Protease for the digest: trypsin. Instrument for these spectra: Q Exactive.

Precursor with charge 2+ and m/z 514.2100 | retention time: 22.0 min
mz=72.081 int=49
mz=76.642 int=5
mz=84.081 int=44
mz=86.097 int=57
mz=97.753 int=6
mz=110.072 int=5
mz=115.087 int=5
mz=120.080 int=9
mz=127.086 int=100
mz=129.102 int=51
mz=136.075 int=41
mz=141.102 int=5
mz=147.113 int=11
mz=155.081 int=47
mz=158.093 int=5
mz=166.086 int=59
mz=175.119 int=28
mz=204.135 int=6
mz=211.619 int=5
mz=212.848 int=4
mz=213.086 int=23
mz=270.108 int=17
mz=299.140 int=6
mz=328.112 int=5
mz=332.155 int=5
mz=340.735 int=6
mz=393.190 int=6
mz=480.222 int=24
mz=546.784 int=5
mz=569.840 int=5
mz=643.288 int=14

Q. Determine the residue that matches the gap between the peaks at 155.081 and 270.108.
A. Difference 115.027, in line with aspartate (D) (residue mass 115.027).

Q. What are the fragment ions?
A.
ion	m/z
y1 +R	175.119
y3 +SM	393.190
y4 +S	480.222
y5 +Y	643.288
b2 +GP	155.081
b3 +D	270.108
y1-NH3	158.093
a2	127.086
internal-PD	213.086
internal-PDD	328.112
Y immonium	136.075

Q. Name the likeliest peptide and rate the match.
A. GPDDYSSMR
Probability: 99%
Could also be: nothing close

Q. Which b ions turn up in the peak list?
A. b2 and b3.